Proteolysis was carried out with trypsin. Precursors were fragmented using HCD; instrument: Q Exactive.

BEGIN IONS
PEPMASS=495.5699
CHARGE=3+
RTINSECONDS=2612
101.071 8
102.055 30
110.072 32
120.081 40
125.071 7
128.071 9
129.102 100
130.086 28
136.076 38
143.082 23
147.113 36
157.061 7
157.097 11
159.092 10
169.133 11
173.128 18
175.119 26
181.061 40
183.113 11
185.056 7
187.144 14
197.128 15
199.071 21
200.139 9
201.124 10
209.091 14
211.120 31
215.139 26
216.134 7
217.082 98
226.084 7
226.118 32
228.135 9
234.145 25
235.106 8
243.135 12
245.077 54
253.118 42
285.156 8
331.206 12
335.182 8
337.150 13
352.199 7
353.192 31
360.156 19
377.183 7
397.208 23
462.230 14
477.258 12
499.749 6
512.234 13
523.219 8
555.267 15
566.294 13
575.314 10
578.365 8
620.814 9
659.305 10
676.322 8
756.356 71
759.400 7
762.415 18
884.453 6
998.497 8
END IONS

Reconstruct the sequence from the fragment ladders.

Neutral mass 1483.688 Da (precursor m/z 495.5699, 3+).

y series, read from the C-terminus, starting from water plus a proton (19.018):
y1 147.113: +128.095 = K
y2 234.145: +87.032 = S
y3 397.208: +163.063 = Y
y4 512.234: +115.026 = D
y5 659.305: +147.071 = F
y6 756.356: +97.051 = P
y7 884.453: +128.097 = K
y8 998.497: +114.044 = N
Going from the last y ion to the whole peptide (MH+): 486.20 = residues left unassigned

Sequence with mass gaps: <486.20>NKPFDYSK.

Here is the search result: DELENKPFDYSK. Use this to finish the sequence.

DELE weighs 486.196, for the gap of 486.20.
Whole peptide: calculated 1483.683 Da, measured 1483.688.

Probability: 0.99
Fragment matches:
m/z 102.055: imm. E
m/z 120.081: imm. F
m/z 129.102: y1-H2O
m/z 130.086: y1-NH3
m/z 136.076: imm. Y
m/z 147.113: y1
m/z 216.134: y2-H2O
m/z 217.082: a2
m/z 234.145: y2
m/z 245.077: b2
m/z 360.156: PFD internal
m/z 397.208: y3
m/z 499.749: y8++
m/z 512.234: y4
m/z 523.219: PFDY internal
m/z 555.267: y9-H2O++
m/z 620.814: y10++
m/z 659.305: y5
m/z 756.356: y6
m/z 884.453: y7
m/z 998.497: y8